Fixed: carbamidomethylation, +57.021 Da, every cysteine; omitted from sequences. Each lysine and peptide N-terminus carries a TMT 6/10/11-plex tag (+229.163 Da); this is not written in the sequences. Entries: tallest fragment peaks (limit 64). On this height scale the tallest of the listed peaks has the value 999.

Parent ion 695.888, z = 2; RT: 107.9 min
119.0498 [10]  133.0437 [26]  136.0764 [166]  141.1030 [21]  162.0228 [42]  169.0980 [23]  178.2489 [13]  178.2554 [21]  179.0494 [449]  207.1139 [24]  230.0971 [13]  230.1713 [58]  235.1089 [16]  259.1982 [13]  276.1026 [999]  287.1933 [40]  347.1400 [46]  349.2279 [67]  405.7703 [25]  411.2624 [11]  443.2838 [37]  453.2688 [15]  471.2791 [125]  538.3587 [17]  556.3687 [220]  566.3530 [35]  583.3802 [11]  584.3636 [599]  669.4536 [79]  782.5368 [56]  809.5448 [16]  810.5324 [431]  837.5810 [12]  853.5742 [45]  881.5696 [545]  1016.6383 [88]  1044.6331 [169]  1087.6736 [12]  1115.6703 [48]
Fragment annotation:
| m/z | ion |
|---|---|
| 179.0494 | y1 +C |
| 276.1026 | y2 +P |
| 347.1400 | y3 +A |
| 287.1933 | b1 +G |
| 471.2791 | b3 +PS |
| 584.3636 | b4 +I |
| 810.5324 | b6 +II |
| 881.5696 | b7 +A |
| 1044.6331 | b8 +Y |
| 1115.6703 | b9 +A |
| 453.2688 | b3-H2O |
| 566.3530 | b4-H2O |
| 259.1982 | a1 |
| 443.2838 | a3 |
| 556.3687 | a4 |
| 782.5368 | a6 |
| 853.5742 | a7 |
| 1016.6383 | a8 |
| 1087.6736 | a9 |
| 141.1030 | internal AP-CO |
| 169.0980 | internal AP |
| 207.1139 | internal AY-CO |
| 235.1089 | internal AY |
| 411.2624 | internal PSII |
| 133.0437 | imm C(cam) |
| 136.0764 | imm Y |
| 230.1713 | tag ion |
ID: GPSIIIAYAPC
Probability correct: 99%
Elemental formula: C61[13C]4H104N13[15N]O17S
Theoretical neutral mass: 1389.7529 Da
Explained intensity: 93%
Bond coverage: 8 of 10
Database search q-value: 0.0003
Source protein: Pyruvate:ferredoxin oxidoreductase (Dhaf_0054, B8FY18)
Position in protein: 1065-1075
Precursor neutral mass: 1389.761 Da
Order not fixed by the main ion series: P2-S3

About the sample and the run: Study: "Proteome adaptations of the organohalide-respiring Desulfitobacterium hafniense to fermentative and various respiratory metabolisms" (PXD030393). Sample from Desulfitobacterium hafniense DCB-2. Recorded for this sample: strain: DCB-2; material: cells; extract: OFF-Gel peptide fraction; fraction: 06. The protein sample was treated with trypsin for digestion. The instrument in this experiment was Orbitrap Fusion Lumos; ions were fragmented by HCD.